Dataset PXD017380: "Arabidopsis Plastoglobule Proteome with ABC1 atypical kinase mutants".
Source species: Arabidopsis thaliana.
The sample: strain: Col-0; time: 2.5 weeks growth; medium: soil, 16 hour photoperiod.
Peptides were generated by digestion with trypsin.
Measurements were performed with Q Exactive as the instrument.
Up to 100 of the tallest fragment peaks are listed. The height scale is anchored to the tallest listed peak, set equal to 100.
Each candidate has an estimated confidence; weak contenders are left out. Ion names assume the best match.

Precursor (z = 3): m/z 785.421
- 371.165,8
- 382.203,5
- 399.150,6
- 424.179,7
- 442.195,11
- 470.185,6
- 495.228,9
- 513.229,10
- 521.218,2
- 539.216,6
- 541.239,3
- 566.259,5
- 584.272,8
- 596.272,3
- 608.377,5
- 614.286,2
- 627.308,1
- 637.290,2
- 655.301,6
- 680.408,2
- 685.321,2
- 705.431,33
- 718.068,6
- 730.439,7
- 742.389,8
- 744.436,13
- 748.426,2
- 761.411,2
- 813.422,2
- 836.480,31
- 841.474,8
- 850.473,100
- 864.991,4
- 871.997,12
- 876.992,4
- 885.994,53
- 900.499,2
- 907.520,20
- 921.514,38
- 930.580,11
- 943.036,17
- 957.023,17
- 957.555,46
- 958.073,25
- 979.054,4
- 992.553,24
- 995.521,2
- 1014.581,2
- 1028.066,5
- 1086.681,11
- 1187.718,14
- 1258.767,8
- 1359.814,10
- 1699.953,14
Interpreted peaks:
y6	608.377
y7 +P	705.431
y9 +PK	930.580
y10 +K(+27.99)	1086.681
y11 +T	1187.718
y12 +A	1258.767
y13 +T	1359.814
y13²⁺	680.408
y15²⁺ +GA	744.436
y17 +PD	1699.953
y17²⁺	850.473
y18²⁺ +A	885.994
y19²⁺ +A	921.514
y20²⁺ +A	957.023
y21²⁺ +A	992.553
y22²⁺ +A	1028.066
y23³⁺ +P	718.068
b5	442.195
b6 +A	513.229
b7 +A	584.272
b8 +A	655.301
y17-H2O²⁺	841.474
y18-H2O²⁺	876.992
b5-H2O	424.179
b6-H2O	495.228
b7-H2O	566.259
b8-H2O	637.290
a8	627.308
Ranked matches:
  DSPAAAAAPDGATATK(+27.99)PKPPPIGPK, probability 0.65
  DSPAAAAAPDGATAT(+27.99)KPKPPPIGPK, probability 0.20